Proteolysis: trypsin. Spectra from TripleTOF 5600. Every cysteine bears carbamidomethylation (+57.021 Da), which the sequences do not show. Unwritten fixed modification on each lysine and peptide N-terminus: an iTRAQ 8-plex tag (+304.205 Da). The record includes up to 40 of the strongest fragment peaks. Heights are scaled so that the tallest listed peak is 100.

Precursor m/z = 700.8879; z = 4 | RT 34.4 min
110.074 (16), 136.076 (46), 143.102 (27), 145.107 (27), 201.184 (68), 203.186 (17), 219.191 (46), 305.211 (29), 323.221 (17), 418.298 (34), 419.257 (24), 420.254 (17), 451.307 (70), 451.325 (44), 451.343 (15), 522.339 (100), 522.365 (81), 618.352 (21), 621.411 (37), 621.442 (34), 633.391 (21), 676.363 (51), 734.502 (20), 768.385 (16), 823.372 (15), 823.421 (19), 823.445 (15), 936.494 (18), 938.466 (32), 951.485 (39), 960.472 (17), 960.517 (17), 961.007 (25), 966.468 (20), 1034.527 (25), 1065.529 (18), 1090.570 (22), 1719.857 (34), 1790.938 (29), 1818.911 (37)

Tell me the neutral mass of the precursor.
2799.522 Da, which is the difference m/z − 1.00728 multiplied by 4.

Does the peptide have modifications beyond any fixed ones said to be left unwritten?
Negative.

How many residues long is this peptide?
It has 19 residues.

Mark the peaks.
- cleaved tag, 305.21
- b1, 419.26
- y1, 451.33
- y2, 522.37
- y9^2, 633.39
- b3, 676.36
- y4, 734.50
- b10^2, 768.39
- b4, 823.42
- b5, 936.49
- b14-H2O^2, 951.49
- b16^2, 1090.57
- b12, 1719.86
- a13, 1790.94
- b13, 1818.91

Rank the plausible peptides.
NQEFIEANREPSVTFLVAK [99%]

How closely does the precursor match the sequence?
The theoretical m/z is 700.8918, which gives an error of -5.5 ppm.

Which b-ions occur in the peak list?
b1, b3, b4, b5, b10, b12, b13 and b16.

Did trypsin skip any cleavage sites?
1; cleavage was missed after R9.